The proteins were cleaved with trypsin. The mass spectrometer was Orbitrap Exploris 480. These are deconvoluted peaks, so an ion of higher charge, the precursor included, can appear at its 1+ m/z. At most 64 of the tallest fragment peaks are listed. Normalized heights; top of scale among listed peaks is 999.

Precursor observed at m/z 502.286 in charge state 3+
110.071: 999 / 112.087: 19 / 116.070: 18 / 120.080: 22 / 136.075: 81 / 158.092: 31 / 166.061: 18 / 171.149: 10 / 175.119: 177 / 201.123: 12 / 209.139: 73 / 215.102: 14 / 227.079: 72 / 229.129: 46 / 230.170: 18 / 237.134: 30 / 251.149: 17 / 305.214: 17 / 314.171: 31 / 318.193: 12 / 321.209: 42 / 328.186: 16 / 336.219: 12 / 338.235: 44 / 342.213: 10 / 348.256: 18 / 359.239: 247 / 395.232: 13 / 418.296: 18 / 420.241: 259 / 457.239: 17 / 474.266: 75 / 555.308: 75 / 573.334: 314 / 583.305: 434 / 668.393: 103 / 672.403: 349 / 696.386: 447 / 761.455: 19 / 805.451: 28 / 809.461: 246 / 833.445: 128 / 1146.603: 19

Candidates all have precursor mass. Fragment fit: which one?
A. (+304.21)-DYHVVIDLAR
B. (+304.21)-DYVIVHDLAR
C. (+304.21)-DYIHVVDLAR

Select C ((+304.21)-DYIHVVDLAR). The b and y ion matches total 6 for A, 6 for B and 11 for C.

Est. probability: 0.99
Labelled peaks:
imm(H): 110.071
imm(R-NH3): 112.087
imm(Y): 136.075
y1-NH3: 158.092
y1: 175.119
internal HV-CO: 209.139
internal VD: 215.102
y2-NH3: 229.129
internal HV: 237.134
internal IH: 251.149
intact tag: 305.214
internal VVD: 314.171
internal VDL: 328.186
y3-NH3: 342.213
y3: 359.239
b1: 420.241
y4-NH3: 457.239
y4: 474.266
a2: 555.308
y5: 573.334
b2: 583.305
a3: 668.393
y6: 672.403
b3: 696.386
a4: 805.451
y7: 809.461
b4: 833.445
b7: 1146.603